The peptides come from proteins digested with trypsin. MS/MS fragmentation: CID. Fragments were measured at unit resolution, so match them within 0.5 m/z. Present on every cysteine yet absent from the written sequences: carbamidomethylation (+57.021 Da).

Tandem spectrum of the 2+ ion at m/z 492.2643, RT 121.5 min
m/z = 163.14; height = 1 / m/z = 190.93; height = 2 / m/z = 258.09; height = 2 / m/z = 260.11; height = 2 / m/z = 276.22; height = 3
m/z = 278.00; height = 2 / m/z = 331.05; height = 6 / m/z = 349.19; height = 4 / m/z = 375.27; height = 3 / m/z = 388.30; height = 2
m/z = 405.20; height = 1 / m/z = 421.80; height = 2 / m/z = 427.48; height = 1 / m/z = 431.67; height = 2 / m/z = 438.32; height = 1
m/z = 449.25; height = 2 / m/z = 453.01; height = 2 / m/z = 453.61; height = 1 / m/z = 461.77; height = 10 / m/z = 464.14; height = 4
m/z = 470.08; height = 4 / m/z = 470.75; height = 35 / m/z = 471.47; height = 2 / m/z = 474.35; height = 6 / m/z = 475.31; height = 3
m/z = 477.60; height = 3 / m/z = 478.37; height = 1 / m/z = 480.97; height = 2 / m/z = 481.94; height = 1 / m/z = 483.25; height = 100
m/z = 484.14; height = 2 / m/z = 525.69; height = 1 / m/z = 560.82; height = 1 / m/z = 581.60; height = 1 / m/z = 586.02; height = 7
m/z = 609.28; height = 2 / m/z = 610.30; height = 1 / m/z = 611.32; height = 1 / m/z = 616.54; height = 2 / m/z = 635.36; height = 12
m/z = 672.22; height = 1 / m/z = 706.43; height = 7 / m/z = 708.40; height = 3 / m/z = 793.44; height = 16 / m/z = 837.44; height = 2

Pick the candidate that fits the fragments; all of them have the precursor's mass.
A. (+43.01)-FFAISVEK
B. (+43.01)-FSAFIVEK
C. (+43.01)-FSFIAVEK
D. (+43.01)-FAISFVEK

Candidate B.

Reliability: good
What each peak is:
276.22  y2
375.27  y3
635.36  y5
706.43  y6
793.44  y7
349.19  b3
609.28  b5
708.40  b6
837.44  b7
260.11  b2-H2O
331.05  b3-H2O
483.25  precursor-H2O^2